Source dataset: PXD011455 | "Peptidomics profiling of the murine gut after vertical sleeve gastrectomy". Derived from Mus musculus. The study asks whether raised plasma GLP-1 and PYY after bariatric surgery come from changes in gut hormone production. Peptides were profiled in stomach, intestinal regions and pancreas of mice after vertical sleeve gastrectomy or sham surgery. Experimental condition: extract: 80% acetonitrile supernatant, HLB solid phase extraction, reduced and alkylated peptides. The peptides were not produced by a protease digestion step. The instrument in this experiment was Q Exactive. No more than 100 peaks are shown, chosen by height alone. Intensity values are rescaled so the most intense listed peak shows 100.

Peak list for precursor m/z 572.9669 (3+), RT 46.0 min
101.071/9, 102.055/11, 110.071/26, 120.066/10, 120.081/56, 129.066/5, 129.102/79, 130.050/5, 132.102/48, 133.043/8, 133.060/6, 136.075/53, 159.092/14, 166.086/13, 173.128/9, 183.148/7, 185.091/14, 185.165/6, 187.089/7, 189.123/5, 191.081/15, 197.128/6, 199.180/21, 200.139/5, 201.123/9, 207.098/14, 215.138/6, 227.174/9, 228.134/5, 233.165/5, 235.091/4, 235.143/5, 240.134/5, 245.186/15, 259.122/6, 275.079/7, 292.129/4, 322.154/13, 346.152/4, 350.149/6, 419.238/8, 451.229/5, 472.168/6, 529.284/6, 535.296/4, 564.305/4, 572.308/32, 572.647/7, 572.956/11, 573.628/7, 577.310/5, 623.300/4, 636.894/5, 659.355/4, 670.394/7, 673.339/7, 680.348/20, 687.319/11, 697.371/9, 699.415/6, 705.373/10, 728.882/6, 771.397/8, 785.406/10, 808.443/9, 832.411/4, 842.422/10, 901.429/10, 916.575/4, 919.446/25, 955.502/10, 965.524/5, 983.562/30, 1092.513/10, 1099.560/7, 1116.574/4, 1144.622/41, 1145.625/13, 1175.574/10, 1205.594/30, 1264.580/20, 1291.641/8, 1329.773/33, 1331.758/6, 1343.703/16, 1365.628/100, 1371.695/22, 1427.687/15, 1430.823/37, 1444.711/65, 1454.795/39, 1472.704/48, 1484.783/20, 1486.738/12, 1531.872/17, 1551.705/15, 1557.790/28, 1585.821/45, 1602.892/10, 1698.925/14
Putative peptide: VYRFNKYQC(+57.02)GGVLL
Certainty: 0.99
Modified residues: carbamidomethylation on C9 | Precursor error: -1.7 ppm | Bonds covered: 7 of 13 | Species: Mus musculus
Annotation:
1444.71	a12+
120.08	imm F
136.08	imm Y
132.10	y1+
1472.70	b12+
680.35	b5+
245.19	y2+
687.32	b11++
808.44	b6+
227.17	y2-H2O+
101.07	imm Q
419.24	b3+
133.04	imm C(cam)
1099.56	b8+
275.08	int. C(+57.02)GG
235.14	a2+